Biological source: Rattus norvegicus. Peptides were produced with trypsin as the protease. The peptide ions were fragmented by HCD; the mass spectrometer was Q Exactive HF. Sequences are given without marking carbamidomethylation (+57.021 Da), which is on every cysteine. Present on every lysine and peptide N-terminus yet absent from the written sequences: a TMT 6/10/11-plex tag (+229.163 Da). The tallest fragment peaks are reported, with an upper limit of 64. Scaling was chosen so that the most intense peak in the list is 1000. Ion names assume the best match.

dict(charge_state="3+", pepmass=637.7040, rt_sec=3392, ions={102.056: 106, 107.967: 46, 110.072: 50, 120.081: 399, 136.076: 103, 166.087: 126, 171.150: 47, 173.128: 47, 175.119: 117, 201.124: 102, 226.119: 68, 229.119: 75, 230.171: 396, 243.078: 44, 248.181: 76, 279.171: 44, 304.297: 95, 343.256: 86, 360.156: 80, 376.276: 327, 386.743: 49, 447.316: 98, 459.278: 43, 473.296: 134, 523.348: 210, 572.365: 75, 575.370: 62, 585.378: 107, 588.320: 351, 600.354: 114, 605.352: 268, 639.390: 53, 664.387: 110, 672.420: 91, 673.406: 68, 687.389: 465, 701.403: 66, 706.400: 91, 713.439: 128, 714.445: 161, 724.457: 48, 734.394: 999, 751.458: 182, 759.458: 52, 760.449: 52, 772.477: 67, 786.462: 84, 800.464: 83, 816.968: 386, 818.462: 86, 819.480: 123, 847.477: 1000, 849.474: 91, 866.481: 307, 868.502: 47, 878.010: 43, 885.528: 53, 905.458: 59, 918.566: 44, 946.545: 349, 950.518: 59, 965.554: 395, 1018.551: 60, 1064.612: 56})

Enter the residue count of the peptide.
Its length is 12 residues.

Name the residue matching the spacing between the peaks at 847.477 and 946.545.
Observed 99.068, residue mass 99.068, matched to valine (V).

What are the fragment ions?
mz,ion
166.087,y1
279.171,y2
751.458,y4
866.481,y5
965.554,y6
1064.612,y7
343.256,b1
605.352,b3
734.394,b4
847.477,b5
946.545,b6
759.458,b9++
816.968,b10++
706.400,a4
819.480,a5
201.124,internal DL-CO
229.119,internal DL
473.296,internal DK
572.365,internal VDK
588.320,internal DKD
687.389,internal VDKD
701.403,internal DKDL
102.056,E immonium
120.081,F immonium
230.171,intact tag

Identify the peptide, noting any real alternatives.
1. LFDELVVDKDLF: secure, 99%

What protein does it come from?
Alpha-1-inhibitor 3 (A1i3, P14046), residues 73 to 84; it is shared, with other genes numbering 3.